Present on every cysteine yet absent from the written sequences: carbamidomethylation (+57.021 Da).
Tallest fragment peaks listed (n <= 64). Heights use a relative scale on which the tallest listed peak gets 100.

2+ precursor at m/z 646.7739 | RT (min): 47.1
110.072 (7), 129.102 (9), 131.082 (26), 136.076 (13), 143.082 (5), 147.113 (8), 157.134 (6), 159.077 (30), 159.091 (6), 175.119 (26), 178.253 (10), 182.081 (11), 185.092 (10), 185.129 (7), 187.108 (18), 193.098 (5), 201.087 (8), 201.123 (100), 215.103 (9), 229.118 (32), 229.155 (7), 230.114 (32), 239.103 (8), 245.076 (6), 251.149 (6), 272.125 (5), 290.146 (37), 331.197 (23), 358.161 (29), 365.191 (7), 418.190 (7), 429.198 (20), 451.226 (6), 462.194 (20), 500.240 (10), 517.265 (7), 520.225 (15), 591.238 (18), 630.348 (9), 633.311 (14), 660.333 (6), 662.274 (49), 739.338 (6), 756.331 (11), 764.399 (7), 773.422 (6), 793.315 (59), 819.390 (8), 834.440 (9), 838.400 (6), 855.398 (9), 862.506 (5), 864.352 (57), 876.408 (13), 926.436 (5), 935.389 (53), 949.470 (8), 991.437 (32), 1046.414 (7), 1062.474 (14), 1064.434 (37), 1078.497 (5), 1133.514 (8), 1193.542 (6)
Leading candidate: DIEAAMAEGN[Deamidated]DR
Assignment confidence: 0.99
Close rivals: -
Calculated monoisotopic mass: 1291.5350 Da; Error: -1.4 ppm; Cleavages seen: 9 of 11; Protein match: Acetate kinase (ackA, Q2RJY3); Residues: 285-296; Protein's organism: Moorella thermoacetica; Measured neutral mass: 1291.533 Da; Order not fixed by the main ion series: D1-I2, G9-N10
Matched peaks: 175.119 y1; 290.146 y2; 462.194 y4; 591.238 y5; 662.274 y6; 793.315 y7; 864.352 y8; 935.389 y9; 1064.434 y10; 229.118 b2; 358.161 b3; 429.198 b4; 500.240 b5; 1046.414 y10-H2O; 201.123 a2; 143.082 int AA; 201.087 int EA; 272.125 int EAA

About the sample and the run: Taxon: Moorella thermoacetica ATCC 39073. Sample conditions: strain: ATCC 39073. Proteolysis: trypsin. MS2 spectra: HCD, acquired on Orbitrap Fusion Lumos.